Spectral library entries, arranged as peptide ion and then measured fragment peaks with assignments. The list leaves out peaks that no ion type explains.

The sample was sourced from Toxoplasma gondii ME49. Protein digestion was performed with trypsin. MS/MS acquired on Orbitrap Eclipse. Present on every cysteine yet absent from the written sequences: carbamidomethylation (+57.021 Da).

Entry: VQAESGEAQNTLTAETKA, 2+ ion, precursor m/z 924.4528
mass=173.093;height=6 (int. TA) | mass=187.072;height=4 (int. GE) | mass=200.103;height=6 (int. QA) | mass=201.087;height=9 (int. AE) | mass=211.108;height=30 (b2-NH3)
mass=218.150;height=18 (y2) | mass=228.135;height=100 (b2) | mass=230.150;height=17 (int. TK) | mass=258.109;height=5 (int. GEA) | mass=274.104;height=10 (int. ESG)
mass=288.121;height=5 (int. AES) | mass=299.172;height=48 (b3) | mass=319.198;height=25 (y3) | mass=329.146;height=9 (int. QAE) | mass=400.217;height=10 (a4)
mass=428.215;height=11 (b4) | mass=430.233;height=16 (y4-H2O) | mass=448.241;height=17 (y4) | mass=497.240;height=5 (b5-H2O) | mass=519.279;height=36 (y5)
mass=620.326;height=57 (y6) | mass=683.296;height=6 (b7-H2O) | mass=701.309;height=9 (b7) | mass=733.410;height=23 (y7) | mass=834.460;height=29 (y8)
mass=865.920;height=14 (y17-H2O++) | mass=900.416;height=7 (b9) | mass=948.505;height=34 (y9) | mass=1058.540;height=6 (y10-H2O) | mass=1059.539;height=14 (y10-NH3)
mass=1076.557;height=38 (y10) | mass=1147.599;height=66 (y11) | mass=1276.632;height=22 (y12) | mass=1315.656;height=6 (y13-H2O) | mass=1333.665;height=69 (y13)
mass=1420.694;height=92 (y14) | mass=1531.720;height=10 (y15-H2O) | mass=1549.729;height=38 (y15) | mass=1602.757;height=12 (y16-H2O) | mass=1620.776;height=100 (y16)
Match confidence: confident, 99%

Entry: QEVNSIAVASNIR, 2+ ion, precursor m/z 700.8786
mass=101.070;height=5 (a1) | mass=102.055;height=3 (immonium E) | mass=175.118;height=8 (y1) | mass=184.071;height=3 (int. NS-H2O) | mass=202.082;height=3 (int. NS)
mass=214.117;height=7 (int. VN) | mass=230.113;height=14 (a2) | mass=240.096;height=12 (b2-H2O) | mass=241.082;height=7 (b2-NH3) | mass=258.108;height=26 (b2)
mass=339.167;height=9 (b3-H2O) | mass=357.176;height=12 (b3) | mass=453.208;height=5 (b4-H2O) | mass=454.192;height=5 (b4-NH3) | mass=489.275;height=9 (y4)
mass=541.225;height=13 (b5-NH3) | mass=560.315;height=39 (y5) | mass=659.384;height=31 (y6) | mass=691.872;height=66 (precursor-H2O++) | mass=692.360;height=5 (precursor-NH3++)
mass=730.420;height=100 (y7) | mass=843.503;height=35 (y8) | mass=930.536;height=34 (y9) | mass=1044.577;height=69 (y10) | mass=1143.646;height=56 (y11)
Match confidence: confident, 99%